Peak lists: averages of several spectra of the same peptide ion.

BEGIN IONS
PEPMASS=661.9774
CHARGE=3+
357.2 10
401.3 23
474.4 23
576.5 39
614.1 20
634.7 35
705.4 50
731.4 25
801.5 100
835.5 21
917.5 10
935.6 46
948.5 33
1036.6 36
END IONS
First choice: ERDISEAM[Oxidation]TTEELAGTSK
Match confidence: 90%
Share of listed intensity explained: 72%
Backbone bonds with an ion: 5 of 17
Labelled peaks: 401.3 [b3 or b7++] | 576.5 [y6] | 705.4 [y7] | 801.5 [b7] | 917.5 [y9-H2O] | 935.6 [y9] | 948.5 [b8] | 1036.6 [y10]

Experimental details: organism=Zea mays. The data were collected using HCD fragmentation. Fragments were measured at unit resolution, so match them within 0.5 m/z.